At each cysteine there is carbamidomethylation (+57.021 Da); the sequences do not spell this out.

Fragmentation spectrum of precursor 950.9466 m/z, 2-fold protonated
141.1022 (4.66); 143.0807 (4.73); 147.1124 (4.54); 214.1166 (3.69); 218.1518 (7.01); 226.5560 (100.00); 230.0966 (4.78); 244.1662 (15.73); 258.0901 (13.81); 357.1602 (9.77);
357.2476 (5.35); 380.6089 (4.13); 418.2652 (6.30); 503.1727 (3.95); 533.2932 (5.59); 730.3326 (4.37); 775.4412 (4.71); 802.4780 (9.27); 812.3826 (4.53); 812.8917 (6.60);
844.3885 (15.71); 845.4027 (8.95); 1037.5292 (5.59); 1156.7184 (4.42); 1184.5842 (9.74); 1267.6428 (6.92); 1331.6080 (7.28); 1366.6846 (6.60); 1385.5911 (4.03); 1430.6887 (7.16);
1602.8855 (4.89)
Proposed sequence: AAAPCVM[Oxidation]FFDELDSIAK, 0.99
Measured neutral mass: 1899.879 Da
Peaks accounted for: 844.3885 = y14²⁺, 357.1602 = int. PCV, 1184.5842 = y10, 1331.6080 = y11, 1430.6887 = y12, 218.1518 = y2, 1366.6846 = y12-CH4SO, 418.2652 = y4, 1037.5292 = y9, 533.2932 = y5, 143.0807 = b2, 147.1124 = y1, 214.1166 = b3

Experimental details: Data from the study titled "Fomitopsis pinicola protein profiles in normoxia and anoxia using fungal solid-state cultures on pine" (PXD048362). Sample organism: Fomitopsis pinicola. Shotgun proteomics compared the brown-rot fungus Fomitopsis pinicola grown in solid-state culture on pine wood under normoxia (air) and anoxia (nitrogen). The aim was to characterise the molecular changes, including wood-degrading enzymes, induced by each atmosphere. Proteolytic enzyme: trypsin. The instrument used was Orbitrap Exploris 480.